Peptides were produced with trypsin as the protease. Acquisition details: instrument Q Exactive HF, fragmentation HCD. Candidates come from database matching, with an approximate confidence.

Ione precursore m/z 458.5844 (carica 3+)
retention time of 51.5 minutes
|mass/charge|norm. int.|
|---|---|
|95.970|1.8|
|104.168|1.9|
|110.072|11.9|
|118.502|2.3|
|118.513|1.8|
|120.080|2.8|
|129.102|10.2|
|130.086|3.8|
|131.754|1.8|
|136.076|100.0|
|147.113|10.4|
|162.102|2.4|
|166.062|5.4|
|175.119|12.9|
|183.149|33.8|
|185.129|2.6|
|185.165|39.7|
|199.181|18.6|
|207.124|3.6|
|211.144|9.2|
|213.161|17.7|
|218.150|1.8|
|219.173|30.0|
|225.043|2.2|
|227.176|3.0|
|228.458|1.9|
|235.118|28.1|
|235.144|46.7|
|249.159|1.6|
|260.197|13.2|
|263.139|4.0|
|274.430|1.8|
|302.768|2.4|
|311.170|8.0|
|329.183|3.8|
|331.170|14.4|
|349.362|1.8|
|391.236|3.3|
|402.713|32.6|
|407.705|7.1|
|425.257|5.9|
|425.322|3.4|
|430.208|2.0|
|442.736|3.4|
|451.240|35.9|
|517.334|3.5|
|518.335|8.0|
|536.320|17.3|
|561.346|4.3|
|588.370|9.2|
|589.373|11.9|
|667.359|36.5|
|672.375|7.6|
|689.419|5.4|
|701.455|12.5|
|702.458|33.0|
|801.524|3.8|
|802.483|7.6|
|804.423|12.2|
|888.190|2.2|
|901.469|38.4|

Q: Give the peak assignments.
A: {"175.119": "y1", "536.320": "y4", "667.359": "y5", "804.423": "y6", "402.713": "y6^2", "901.469": "y7", "451.240": "y7^2", "263.139": "b2", "235.144": "a2", "183.149": "int(PL-28)", "207.124": "int(PH-28)", "211.144": "int(PL)", "235.118": "int(PH)", "110.072": "imm H", "136.076": "imm Y"}

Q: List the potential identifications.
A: VYPLPHMYVVR
Posterior probability: 99%

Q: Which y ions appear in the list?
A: y1, y4, y5, y6 and y7.

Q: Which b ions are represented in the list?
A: b2.